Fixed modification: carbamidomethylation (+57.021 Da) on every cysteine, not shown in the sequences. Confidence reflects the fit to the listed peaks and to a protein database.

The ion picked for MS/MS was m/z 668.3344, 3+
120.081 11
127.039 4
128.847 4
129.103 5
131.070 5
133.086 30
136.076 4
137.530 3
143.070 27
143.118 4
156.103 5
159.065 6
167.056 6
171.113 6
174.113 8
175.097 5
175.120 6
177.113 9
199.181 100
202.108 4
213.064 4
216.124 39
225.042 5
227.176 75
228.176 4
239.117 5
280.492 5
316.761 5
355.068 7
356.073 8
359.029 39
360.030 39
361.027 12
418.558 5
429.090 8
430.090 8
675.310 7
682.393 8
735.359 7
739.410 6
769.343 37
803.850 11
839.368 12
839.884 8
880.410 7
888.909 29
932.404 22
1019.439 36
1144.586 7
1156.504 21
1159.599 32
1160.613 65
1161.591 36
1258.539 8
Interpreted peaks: y1 +R at 175.120, y5 at 769.343, y6 +Y at 932.404, y7 +S at 1019.439, y8 +H at 1156.504, y12²⁺ at 803.850, y13²⁺ +A at 839.368, y14²⁺ +V at 888.909, b2 +LL at 227.176, y14-NH3²⁺ at 880.410, a2 at 199.181, internal-VA-CO at 143.118, internal-VA at 171.113, imm F at 120.081, imm Y at 136.076
Putative peptide: LLVATTFTHSYPFCW(kyn)R
Est. probability: 85%
Could also be: anything else 15%
Error: +2.1 ppm
Backbone bonds with an ion: 8 of 15
From protein: Isoleucine--tRNA ligase, cytoplasmic (IARS1, P41252)
Species: Homo sapiens

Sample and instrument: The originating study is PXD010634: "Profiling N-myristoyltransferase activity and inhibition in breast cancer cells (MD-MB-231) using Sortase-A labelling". Sampled organism(s): Homo sapiens. Protease used: trypsin. How were the spectra acquired? On Q Exactive, using HCD.